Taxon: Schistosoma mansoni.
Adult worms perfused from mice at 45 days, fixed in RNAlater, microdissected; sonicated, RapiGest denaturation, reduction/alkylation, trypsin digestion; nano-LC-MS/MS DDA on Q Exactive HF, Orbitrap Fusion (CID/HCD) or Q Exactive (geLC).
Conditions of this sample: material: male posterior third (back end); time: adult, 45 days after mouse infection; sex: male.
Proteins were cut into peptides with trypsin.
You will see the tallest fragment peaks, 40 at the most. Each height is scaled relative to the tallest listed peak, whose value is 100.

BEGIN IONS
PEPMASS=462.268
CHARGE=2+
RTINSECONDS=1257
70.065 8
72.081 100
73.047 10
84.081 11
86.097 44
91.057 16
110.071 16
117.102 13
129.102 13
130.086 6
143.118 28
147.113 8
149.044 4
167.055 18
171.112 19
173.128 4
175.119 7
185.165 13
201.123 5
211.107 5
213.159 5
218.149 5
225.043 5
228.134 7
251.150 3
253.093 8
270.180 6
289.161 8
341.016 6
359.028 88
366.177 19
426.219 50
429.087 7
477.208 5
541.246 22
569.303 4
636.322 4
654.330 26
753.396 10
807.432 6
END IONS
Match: VQIDHIAK (0.90)
Modified residues: none; Explained intensity: 38%; Bonds covered: 3 of 7; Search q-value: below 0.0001; Measured neutral mass: 922.521 Da; Order taken from the database: V1-Q2, I3-I6
Identified fragments: immonium V 72.081, immonium K-NH3 84.081, immonium L/I 86.097, immonium H 110.071, y1-H2O 129.102, y1-NH3 130.086, y1 147.113, y2-NH3 201.123, b2-NH3 211.107, y2 218.149, b2 228.134, internal-IDH 366.177, y7-NH3 807.432
Probable co-eluting peptide: GLVLDHGGR, charge 2, m/z 462.26; its peaks: b2 171.112, y1 175.119, b3 270.180, y3 289.161, y4 426.219, y5 541.246, y6 654.330, y7 753.396